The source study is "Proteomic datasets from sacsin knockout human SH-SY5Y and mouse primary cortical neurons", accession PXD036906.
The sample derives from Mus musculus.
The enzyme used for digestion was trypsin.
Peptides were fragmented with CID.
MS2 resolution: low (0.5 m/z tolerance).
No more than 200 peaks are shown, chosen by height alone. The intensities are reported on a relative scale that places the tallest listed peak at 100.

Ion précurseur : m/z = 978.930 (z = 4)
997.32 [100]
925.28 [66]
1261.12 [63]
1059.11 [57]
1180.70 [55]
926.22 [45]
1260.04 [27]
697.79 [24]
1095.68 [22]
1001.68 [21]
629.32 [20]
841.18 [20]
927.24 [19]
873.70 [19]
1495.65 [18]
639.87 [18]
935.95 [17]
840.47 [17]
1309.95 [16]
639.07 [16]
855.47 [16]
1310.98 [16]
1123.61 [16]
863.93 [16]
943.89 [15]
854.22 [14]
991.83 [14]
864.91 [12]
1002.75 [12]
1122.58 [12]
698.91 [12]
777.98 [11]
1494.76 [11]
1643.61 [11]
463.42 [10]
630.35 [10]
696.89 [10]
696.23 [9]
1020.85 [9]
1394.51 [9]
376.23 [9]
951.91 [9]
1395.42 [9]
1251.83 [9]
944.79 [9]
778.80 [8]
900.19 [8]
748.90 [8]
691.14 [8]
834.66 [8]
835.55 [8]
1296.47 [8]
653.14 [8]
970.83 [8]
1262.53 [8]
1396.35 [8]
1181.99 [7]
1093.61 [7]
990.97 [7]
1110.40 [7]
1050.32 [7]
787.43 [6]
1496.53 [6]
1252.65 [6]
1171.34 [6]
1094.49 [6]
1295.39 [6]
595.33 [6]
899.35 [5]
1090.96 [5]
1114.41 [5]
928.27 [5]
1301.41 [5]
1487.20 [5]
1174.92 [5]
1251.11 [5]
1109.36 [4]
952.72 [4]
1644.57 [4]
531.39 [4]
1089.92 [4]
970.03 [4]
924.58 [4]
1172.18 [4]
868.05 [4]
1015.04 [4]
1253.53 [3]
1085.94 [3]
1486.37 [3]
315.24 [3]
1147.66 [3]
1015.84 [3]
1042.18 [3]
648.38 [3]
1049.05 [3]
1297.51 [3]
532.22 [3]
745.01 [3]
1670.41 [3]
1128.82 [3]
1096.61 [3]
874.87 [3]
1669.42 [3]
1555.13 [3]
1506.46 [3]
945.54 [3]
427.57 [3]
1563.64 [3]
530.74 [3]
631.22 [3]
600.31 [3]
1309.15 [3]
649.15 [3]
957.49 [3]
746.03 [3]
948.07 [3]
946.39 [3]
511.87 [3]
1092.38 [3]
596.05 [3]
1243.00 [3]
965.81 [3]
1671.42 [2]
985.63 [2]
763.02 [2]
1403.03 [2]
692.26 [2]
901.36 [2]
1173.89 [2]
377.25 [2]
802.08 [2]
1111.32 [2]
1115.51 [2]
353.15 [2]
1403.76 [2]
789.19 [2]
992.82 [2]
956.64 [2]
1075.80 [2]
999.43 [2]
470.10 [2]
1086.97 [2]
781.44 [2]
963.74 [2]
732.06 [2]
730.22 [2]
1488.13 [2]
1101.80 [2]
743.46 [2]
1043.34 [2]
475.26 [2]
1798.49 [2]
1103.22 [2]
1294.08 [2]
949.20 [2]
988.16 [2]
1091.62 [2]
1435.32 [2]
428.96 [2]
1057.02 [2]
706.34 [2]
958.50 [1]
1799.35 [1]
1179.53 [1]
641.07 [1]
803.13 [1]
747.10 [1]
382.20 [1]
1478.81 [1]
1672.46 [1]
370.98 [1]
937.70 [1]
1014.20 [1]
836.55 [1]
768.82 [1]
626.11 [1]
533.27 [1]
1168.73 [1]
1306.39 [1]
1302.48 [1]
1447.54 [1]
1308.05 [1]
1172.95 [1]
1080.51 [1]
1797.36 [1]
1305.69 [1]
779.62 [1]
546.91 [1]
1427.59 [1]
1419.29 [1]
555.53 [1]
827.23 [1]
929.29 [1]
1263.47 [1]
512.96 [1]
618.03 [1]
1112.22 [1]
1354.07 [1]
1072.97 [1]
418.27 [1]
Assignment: [TMT6plex]-TSLC[Carbamidomethyl]YAPSWVC[Carbamidomethyl]DGANDC[Carbamidomethyl]GDYSDERDC[Carbamidomethyl]PGVK[TMT6plex], 0.99
Modifications: a TMT 6/10/11-plex tag on the N-terminus, carbamidomethylation on C4, carbamidomethylation on C11, carbamidomethylation on C17, carbamidomethylation on C26 and a TMT 6/10/11-plex tag on K30
Bonds covered: 10 of 29
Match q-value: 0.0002
From protein: Prolow-density lipoprotein receptor-related protein 1 (Lrp1, Q91ZX7)
Species: Mus musculus
Fragment assignments: 925.28 = b6, 1261.12 = b20++, 926.22 = b6 M+1, 1260.04 = y20++, 1001.68 = y15++, 629.32 = y4, 873.70 = y21+++, 840.47 = y20+++, 1309.95 = y21++, 863.93 = y13++ or b13++, 943.89 = y14++, 1122.58 = y18++ or b18++, 777.98 = y11++ or b11++, 1494.76 = y24++, 463.42 = b6++, 630.35 = y4 M+1, 1394.51 = b10, 376.23 = y1, 1395.42 = b10 M+1, 748.90 = y18+++, 531.39 = b3, 377.25 = y1 M+1